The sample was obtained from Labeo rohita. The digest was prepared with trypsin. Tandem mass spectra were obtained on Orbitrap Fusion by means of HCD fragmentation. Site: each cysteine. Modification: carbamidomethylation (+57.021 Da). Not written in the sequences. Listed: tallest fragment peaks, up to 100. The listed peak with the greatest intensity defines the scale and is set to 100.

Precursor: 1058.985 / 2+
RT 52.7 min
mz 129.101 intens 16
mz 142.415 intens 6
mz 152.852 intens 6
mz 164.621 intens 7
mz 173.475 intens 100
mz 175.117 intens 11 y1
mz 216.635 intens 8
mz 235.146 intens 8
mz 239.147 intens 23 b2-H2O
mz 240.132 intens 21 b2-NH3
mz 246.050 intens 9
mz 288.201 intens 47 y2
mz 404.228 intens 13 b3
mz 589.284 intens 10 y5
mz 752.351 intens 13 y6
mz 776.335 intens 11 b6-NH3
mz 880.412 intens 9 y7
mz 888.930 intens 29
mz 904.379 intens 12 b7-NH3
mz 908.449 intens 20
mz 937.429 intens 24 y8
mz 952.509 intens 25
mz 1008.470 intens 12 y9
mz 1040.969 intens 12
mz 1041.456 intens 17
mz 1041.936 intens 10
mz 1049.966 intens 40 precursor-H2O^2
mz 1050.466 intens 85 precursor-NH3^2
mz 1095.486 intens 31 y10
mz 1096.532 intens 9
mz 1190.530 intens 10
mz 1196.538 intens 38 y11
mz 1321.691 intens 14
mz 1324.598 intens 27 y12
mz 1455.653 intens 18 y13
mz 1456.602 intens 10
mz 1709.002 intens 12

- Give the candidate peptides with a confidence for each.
  1) QKFEEMQTSAGQYGEDLR: 0.99

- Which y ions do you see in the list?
  y1, y2, y5, y6, y7, y8, y9, y10, y11, y12 and y13.

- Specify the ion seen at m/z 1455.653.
  The ion at m/z 1455.653 is y13, corresponding to the last 13 residues (MQTSAGQYGEDLR), charge 1+.

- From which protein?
  Keratin, type II cytoskeletal 8 (H4Q32_012268, A0ABQ8MPB2), residues 319 to 336.

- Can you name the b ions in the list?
  b3.